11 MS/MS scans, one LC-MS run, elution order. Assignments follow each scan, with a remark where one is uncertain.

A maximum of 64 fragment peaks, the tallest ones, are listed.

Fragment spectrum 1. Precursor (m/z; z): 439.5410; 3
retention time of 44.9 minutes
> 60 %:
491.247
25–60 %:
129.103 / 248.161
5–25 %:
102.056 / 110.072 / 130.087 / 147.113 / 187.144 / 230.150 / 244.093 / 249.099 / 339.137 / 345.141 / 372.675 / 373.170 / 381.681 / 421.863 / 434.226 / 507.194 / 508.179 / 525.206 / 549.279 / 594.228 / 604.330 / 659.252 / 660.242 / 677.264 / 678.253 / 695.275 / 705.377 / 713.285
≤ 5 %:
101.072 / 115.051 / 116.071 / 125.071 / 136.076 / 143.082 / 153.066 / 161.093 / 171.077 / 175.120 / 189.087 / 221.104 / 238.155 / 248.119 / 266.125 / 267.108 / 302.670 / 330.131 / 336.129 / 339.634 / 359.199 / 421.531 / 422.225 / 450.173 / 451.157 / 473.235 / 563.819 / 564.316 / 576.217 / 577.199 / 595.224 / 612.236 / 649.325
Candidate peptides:
- QHSN[Deamidated]GSTIGGETK, 90%
- Q[Deamidated]HSNGSTIGGETK, 5%
Too few site-determining ions to place the modification firmly.
Bonds covered: 8 of 12; Observed mass: 1315.601 Da
Peak labels for the leading candidate: {"101.072": "a1+", "102.056": "imm. E", "110.072": "imm. H", "115.051": "internal-GG", "116.071": "y2-NH3++", "129.103": "y1-H2O+", "130.087": "y1-NH3+", "147.113": "y1+", "161.093": "internal-ST-CO", "171.077": "internal-ST-H2O", "189.087": "internal-ST", "230.150": "y2-H2O+", "244.093": "internal-GGE", "248.161": "y2+", "249.099": "b2-NH3+", "266.125": "b2+", "302.670": "y6++", "336.129": "b3-NH3+", "345.141": "internal-GGET", "434.226": "y4+", "450.173": "b4-H2O+", "451.157": "b4-NH3+", "473.235": "y5-H2O+", "491.247": "y5+", "507.194": "b5-H2O+", "508.179": "b5-NH3+", "525.206": "b5+", "594.228": "b6-H2O+", "604.330": "y6+", "612.236": "b6+", "695.275": "b7-H2O+", "705.377": "y7+", "713.285": "b7+"}

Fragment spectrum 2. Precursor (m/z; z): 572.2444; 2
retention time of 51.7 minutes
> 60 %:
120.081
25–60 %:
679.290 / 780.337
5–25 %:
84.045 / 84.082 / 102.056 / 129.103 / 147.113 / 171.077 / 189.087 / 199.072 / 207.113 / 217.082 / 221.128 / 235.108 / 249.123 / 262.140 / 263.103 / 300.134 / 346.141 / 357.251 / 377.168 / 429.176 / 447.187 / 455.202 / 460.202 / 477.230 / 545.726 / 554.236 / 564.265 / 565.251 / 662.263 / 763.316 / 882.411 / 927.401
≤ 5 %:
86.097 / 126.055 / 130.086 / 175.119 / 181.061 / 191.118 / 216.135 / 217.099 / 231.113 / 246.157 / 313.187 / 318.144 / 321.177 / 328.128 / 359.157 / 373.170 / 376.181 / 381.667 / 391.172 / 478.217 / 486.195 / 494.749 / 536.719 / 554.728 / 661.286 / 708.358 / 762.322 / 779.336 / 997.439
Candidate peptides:
- ESFTNSTN[Deamidated]DK, 85%
- ESFTN[Deamidated]STNDK, 10%
Too few site-determining ions to place the modification firmly.
Bonds covered: 8 of 9; Observed mass: 1142.474 Da
Peak labels for the leading candidate: {"84.045": "imm. E-H2O", "84.082": "imm. K-NH3", "102.056": "a1+", "120.081": "imm. F", "129.103": "y1-H2O+", "130.086": "y1-NH3+", "147.113": "y1+", "189.087": "a2+", "199.072": "b2-H2O+", "207.113": "internal-SF-CO", "217.082": "b2+", "217.099": "internal-SF-H2O", "221.128": "internal-FT-CO", "231.113": "internal-FT-H2O", "235.108": "internal-SF", "249.123": "internal-FT", "262.140": "y2+", "346.141": "b3-H2O+", "359.157": "y3-H2O+", "377.168": "y3+", "381.667": "y7-H2O++", "447.187": "b4-H2O+", "455.202": "y8-H2O++", "460.202": "y4-H2O+", "478.217": "y4+", "565.251": "y5+", "661.286": "y6-H2O+", "662.263": "y6-NH3+", "679.290": "y6+", "762.322": "y7-H2O+", "763.316": "y7-NH3+", "780.337": "y7+", "927.401": "y8+"}

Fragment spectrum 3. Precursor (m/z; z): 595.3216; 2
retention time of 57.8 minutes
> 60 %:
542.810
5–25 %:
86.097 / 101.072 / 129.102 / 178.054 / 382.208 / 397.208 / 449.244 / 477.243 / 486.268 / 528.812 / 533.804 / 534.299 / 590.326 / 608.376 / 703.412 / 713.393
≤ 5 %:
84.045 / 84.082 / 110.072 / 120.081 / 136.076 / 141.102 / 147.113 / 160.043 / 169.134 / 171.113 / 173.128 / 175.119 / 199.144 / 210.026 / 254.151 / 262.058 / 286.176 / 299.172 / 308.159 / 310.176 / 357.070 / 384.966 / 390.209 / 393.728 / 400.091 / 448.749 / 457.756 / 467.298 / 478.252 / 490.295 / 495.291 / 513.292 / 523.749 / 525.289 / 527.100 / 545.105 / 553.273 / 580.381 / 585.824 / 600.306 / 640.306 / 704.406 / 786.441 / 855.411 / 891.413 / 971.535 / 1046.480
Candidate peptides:
- LGQM[Carbamidomethyl]IISQSR, 70%
Observed mass: 1188.629 Da
Peak labels: {"84.045": "imm. Q-NH3", "86.097": "imm. L/I", "101.072": "imm. Q", "171.113": "b2+", "175.119": "y1+", "299.172": "b3+", "390.209": "y3+", "477.243": "y4+", "590.326": "y5+", "703.412": "y6+", "713.393": "b6+"}

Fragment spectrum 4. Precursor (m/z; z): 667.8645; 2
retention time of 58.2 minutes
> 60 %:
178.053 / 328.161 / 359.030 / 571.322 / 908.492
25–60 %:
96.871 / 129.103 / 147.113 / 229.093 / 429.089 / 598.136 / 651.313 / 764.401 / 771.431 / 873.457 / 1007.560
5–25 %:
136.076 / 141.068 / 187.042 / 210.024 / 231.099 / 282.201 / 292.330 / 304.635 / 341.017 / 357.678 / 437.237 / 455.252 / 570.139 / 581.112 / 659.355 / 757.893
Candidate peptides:
- [Carbamidomethyl]-GNVVHSLPQQAK, 65%
Observed mass: 1333.714 Da
Peak labels: {"129.103": "y1-H2O+", "147.113": "y1+", "229.093": "b2+", "328.161": "b3+", "571.322": "y5+", "651.313": "b6+", "659.355": "precursor-NH3++", "764.401": "b7+", "771.431": "y7+", "908.492": "y8+", "1007.560": "y9+"}

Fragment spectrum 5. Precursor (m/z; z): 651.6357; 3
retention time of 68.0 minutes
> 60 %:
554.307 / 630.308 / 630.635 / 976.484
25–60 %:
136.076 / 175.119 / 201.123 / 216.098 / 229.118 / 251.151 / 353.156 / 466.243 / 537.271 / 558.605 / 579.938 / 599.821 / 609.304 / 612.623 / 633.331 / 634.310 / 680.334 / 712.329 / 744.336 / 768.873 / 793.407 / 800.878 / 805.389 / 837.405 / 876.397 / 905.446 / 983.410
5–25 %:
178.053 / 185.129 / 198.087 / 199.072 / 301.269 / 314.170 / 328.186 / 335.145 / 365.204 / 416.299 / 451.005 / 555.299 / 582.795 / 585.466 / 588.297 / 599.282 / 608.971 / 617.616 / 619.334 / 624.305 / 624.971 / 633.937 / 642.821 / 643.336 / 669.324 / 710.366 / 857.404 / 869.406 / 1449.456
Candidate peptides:
- SQHLSGDEEIM[Oxidation]MM[Dioxidation]LKR, 50%
- SQHLSGDEEIM[Oxidation]M[Dioxidation]MLKR, 35%
Too few site-determining ions to place the modification firmly.
Observed mass: 1951.885 Da
Peak labels for the leading candidate: {"175.119": "y1+", "198.087": "b2-H2O+", "199.072": "b2-NH3+", "216.098": "b2+", "335.145": "b3-H2O+", "353.156": "b3+", "416.299": "y3+", "466.243": "b4+", "579.938": "y14+++", "710.366": "y5+", "712.329": "y12-CH4SO++", "744.336": "y12++", "768.873": "y13-CH4SO++", "793.407": "y6-CH4SO+", "800.878": "y13++", "837.405": "y14-CH4SO++", "857.404": "y6+", "869.406": "y14++", "983.410": "b9+"}

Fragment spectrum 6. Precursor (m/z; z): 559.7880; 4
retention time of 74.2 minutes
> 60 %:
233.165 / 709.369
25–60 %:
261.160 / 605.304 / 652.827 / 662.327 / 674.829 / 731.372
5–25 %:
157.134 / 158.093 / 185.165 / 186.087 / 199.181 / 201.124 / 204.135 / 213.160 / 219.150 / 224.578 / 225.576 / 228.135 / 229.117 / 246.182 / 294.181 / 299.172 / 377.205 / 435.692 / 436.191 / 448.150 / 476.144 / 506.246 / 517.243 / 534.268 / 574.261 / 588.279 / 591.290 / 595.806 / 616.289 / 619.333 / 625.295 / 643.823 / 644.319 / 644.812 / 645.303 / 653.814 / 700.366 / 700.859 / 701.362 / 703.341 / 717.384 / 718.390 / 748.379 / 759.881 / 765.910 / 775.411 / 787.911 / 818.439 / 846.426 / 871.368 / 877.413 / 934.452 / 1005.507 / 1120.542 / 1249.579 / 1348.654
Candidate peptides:
- K[Carbamidomethyl]YQNAIIVEDKEELETEK, 40%
- [Carbamidomethyl]-KYQNAIIVEDKEELETEK, 25%
Too few site-determining ions to place the modification firmly.
Observed mass: 2235.123 Da
Peak labels for the leading candidate: {"299.172": "internal-NAI", "377.205": "y3+", "506.246": "y4+", "574.261": "b4-NH3+", "591.290": "b4+", "616.289": "y10-H2O++", "619.333": "y5+", "625.295": "y10++", "644.319": "b5-H2O+", "645.303": "b5-NH3+", "662.327": "b5+", "674.829": "y11++", "731.372": "y12++", "748.379": "y6+", "775.411": "b6+", "787.911": "y13++", "877.413": "y7+", "1005.507": "y8+", "1120.542": "y9+", "1249.579": "y10+", "1348.654": "y11+"}

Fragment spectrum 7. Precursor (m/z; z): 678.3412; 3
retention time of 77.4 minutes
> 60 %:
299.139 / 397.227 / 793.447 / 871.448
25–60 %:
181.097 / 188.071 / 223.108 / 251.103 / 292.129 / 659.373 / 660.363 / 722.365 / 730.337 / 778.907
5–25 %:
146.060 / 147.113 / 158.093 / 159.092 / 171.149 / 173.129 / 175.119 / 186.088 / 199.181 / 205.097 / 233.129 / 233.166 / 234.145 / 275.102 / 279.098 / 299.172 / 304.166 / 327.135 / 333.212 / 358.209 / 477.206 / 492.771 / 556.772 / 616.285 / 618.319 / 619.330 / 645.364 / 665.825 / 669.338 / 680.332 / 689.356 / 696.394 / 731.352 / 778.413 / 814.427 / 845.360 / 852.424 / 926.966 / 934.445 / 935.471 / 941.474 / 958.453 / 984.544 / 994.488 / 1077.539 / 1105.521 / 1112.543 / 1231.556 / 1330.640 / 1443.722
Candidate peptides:
- YQNAIIVED[Dehydrated]KEELETEK, 55%
- YQNAIIVE[Dehydrated]DKEELETEK, 10%
- YQNAIIVEDKE[Dehydrated]ELETEK, 10%
- YQNAIIVEDKEE[Dehydrated]LETEK, 10%
Too few site-determining ions to place the modification firmly.
Observed mass: 2032.002 Da
Peak labels for the leading candidate: {"147.113": "y1+", "275.102": "b2-NH3+", "292.129": "b2+", "299.172": "internal-NAI", "477.206": "b4+", "616.285": "y10++", "619.330": "y5+", "665.825": "y11++", "722.365": "y12++", "731.352": "y6-NH3+", "778.907": "y13++", "814.427": "y14++", "871.448": "y15++", "926.966": "y16-NH3++", "935.471": "y16++", "1330.640": "y11+", "1443.722": "y12+"}

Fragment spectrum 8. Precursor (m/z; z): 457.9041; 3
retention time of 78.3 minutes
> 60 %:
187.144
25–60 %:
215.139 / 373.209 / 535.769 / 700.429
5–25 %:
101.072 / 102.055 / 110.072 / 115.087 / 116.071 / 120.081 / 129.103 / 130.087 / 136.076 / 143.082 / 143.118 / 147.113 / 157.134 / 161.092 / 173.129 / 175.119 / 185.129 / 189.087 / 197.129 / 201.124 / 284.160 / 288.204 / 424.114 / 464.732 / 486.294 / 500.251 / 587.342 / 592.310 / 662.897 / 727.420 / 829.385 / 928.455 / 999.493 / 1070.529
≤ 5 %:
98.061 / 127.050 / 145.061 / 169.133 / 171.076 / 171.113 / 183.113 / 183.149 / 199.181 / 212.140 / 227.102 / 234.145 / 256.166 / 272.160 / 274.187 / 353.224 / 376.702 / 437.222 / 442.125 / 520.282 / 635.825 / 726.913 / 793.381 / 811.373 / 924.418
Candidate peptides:
- TSIAAVEDH[Carbamidomethyl]IMK, 35%
- TSIAAVED[Carbamidomethyl]HIMK, 20%
- TSIAAVEDHIM[Carbamidomethyl]K, 10%
- TSIAAVE[Carbamidomethyl]DHIMK, 10%
Too few site-determining ions to place the modification firmly.
Observed mass: 1370.690 Da
Peak labels for the leading candidate: {"102.055": "imm. E", "110.072": "imm. H", "129.103": "y1-H2O+", "130.087": "y1-NH3+", "147.113": "y1+", "161.092": "a2+", "171.076": "b2-H2O+", "189.087": "b2+", "256.166": "internal-IAA", "272.160": "internal-SIA", "284.160": "b3-H2O+", "373.209": "b4+", "464.732": "y7++", "500.251": "y8++", "535.769": "y9++", "592.310": "y10++", "635.825": "y11++", "811.373": "y6-H2O+", "829.385": "y6+", "928.455": "y7+", "999.493": "y8+", "1070.529": "y9+"}

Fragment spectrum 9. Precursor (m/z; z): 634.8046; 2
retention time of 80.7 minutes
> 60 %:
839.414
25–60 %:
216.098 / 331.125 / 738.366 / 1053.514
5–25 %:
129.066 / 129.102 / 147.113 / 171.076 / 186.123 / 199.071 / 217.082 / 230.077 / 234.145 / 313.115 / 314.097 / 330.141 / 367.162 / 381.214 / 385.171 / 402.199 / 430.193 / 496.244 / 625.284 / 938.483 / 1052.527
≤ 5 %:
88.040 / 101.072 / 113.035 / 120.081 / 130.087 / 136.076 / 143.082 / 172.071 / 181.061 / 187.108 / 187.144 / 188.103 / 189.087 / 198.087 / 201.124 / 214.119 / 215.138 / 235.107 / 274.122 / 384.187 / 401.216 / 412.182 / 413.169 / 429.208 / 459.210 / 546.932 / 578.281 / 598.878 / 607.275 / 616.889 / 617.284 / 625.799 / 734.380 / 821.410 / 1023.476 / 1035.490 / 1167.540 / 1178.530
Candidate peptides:
- TNN[Deamidated]VTLEDFSK, 95%
Bonds covered: 9 of 10; Observed mass: 1267.595 Da
Peak labels: {"88.040": "imm. D", "120.081": "imm. F", "129.102": "y1-H2O+", "130.087": "y1-NH3+", "147.113": "y1+", "187.144": "internal-TL-CO", "188.103": "a2+", "198.087": "b2-H2O+", "199.071": "b2-NH3+", "201.124": "internal-VT", "215.138": "internal-TL", "216.098": "b2+", "230.077": "internal-NN[Deamidated]", "234.145": "y2+", "235.107": "internal-FS", "313.115": "b3-H2O+", "314.097": "b3-NH3+", "331.125": "b3+", "381.214": "y3+", "402.199": "a4+", "412.182": "b4-H2O+", "413.169": "b4-NH3+", "430.193": "b4+", "459.210": "internal-TLED", "496.244": "y4+", "607.275": "y5-H2O+", "625.284": "y5+", "625.799": "precursor-H2O++", "738.366": "y6+", "821.410": "y7-H2O+", "839.414": "y7+", "938.483": "y8+", "1053.514": "y9+"}

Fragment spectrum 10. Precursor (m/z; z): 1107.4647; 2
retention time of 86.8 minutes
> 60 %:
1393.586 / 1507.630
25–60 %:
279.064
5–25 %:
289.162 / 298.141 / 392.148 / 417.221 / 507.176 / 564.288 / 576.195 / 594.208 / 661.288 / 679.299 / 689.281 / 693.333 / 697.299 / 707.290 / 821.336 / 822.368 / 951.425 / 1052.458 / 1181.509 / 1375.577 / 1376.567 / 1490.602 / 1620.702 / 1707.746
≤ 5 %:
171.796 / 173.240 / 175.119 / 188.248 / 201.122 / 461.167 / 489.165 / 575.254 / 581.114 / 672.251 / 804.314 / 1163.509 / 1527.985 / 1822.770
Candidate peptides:
- M[Dioxidation]DLDSINPDETEEEFQNR, 85%
Bonds covered: 15 of 17; Observed mass: 2212.915 Da
Peak labels: {"175.119": "y1+", "201.122": "internal-SI", "279.064": "b2+", "289.162": "y2+", "392.148": "b3+", "417.221": "y3+", "489.165": "b4-H2O+", "507.176": "b4+", "564.288": "y4+", "576.195": "b5-H2O+", "594.208": "b5+", "679.299": "a6+", "689.281": "b6-H2O+", "693.333": "y5+", "697.299": "y11++", "707.290": "b6+", "804.314": "b7-NH3+", "821.336": "b7+", "822.368": "y6+", "951.425": "y7+", "1052.458": "y8+", "1163.509": "y9-H2O+", "1181.509": "y9+", "1375.577": "y11-H2O+", "1376.567": "y11-NH3+", "1393.586": "y11+", "1490.602": "y12-NH3+", "1507.630": "y12+", "1620.702": "y13+", "1707.746": "y14+", "1822.770": "y15+"}

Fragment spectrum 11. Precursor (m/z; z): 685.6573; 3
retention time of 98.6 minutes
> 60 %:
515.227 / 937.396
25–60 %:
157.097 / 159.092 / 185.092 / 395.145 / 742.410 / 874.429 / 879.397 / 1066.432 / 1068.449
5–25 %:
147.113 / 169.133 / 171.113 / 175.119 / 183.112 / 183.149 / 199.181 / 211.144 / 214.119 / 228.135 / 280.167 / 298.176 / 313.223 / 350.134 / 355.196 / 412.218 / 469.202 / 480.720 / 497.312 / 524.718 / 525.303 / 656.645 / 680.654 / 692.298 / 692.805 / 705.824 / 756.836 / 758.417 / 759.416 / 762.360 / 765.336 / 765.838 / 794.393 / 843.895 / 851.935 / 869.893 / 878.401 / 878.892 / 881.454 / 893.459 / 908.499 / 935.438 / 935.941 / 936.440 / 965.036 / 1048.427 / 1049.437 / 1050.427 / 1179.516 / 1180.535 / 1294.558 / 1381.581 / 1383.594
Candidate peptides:
- SPLGGIFSDIEH[Oxidation]NHC[Carbamidomethyl]VEK, 35%
- SPLGGIFSDIEHNH[Oxidation]C[Carbamidomethyl]VEK, 35%
Too few site-determining ions to place the modification firmly.
Observed mass: 2053.950 Da
Peak labels for the leading candidate: {"147.113": "y1+", "157.097": "a2+", "185.092": "b2+", "228.135": "internal-LGG", "280.167": "b3-H2O+", "298.176": "b3+", "350.134": "internal-FSD", "355.196": "b4+", "412.218": "b5+", "525.303": "b6+", "656.645": "y17+++", "692.298": "y11++", "692.805": "y11++ isotope", "756.836": "y12-H2O++", "765.838": "y12++", "874.429": "b9+", "879.397": "y15++", "935.941": "y16++", "936.440": "y16++ isotope", "1068.449": "y8+", "1383.594": "y11+"}

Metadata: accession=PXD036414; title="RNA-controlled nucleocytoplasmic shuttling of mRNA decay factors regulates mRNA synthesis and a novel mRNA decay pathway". Organism(s): Saccharomyces cerevisiae. The study asks how nucleocytoplasmic shuttling of the yeast mRNA decay factor Xrn1, imported by the karyopherin Kap120 through two nuclear localization sequences, controls mRNA synthesis and decay. Proteomics runs profile the interactome of FLAG-tagged Xrn1 purified from yeast. FLAG-tagged Xrn1 interactome affinity purified from yeast, separated by SDS-PAGE, in-gel trypsin digestion, LC-MS/MS on Q Exactive. Recorded for this sample: treatment: anti-FLAG pull-down (bait Xrn1-FLAG); extract: SDS-PAGE in-gel tryptic digest. For digestion, trypsin was used. Note that the data were acquired on Q Exactive with HCD fragmentation.